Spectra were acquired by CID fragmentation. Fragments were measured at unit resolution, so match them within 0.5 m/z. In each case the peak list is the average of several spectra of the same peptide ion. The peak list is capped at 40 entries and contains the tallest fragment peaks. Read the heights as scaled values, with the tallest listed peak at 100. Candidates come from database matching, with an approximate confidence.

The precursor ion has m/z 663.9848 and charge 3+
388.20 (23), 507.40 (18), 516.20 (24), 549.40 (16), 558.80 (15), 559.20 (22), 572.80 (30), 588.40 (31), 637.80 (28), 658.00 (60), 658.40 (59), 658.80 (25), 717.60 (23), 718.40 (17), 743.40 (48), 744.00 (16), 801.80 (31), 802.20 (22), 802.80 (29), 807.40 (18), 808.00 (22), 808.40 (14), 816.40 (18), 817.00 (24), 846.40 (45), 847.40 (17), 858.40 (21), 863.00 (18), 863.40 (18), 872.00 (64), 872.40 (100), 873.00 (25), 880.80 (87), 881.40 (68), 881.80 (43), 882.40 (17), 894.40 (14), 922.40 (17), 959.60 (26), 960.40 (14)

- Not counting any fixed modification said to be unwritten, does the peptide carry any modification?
  No, none.

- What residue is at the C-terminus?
  K, lysine.

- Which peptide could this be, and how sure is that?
  TKEEQYDHLEEAEIQK, very high, 99%

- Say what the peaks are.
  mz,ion
388.20,y3
588.40,y5
717.60,y6
846.40,y7
959.60,y8
816.40,y13^2
880.80,y14^2
894.40,b7
516.20,b8^2
801.80,b13^2
858.40,b14^2
922.40,b15^2
507.40,b8-H2O^2
572.80,b9^2 or b14^3
658.00,p-H2O^3
847.40,y7+i
960.40,y8+i

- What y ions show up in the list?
  y3, y5, y6, y7, y8, y13 and y14.

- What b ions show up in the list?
  b7, b8, b13, b14 and b15.

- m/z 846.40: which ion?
  The ion y7 gives the peak at m/z 846.40; it corresponds to the last 7 residues (EEAEIQK), charge 1+.